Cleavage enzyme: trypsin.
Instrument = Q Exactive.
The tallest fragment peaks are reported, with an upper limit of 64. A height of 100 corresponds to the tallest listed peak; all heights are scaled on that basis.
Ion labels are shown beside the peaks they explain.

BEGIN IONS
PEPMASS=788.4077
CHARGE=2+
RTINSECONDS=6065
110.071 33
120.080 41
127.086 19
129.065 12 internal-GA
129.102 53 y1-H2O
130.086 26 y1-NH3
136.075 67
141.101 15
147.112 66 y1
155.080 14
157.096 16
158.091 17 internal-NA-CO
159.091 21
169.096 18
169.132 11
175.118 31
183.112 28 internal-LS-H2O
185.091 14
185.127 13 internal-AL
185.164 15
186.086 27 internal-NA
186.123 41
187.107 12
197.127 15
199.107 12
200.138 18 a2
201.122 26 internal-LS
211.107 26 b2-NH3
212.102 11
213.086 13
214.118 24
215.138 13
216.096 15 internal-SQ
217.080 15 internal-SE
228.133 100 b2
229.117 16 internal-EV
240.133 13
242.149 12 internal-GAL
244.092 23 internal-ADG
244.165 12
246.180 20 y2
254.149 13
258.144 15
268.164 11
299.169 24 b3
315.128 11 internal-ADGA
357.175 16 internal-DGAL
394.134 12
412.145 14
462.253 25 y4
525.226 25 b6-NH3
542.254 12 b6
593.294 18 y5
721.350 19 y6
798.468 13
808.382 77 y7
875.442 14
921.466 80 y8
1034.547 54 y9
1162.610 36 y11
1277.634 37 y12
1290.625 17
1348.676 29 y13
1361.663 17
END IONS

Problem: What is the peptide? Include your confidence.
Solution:
- LNADGALLSQMSEVK (firm)

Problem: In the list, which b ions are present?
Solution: b2, b3 and b6.

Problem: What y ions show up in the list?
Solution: y1, y2, y4, y5, y6, y7, y8, y9, y11, y12 and y13.

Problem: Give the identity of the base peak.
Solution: m/z 228.133 is assigned as b2, that is, the first 2 residues (LN), charge 1+.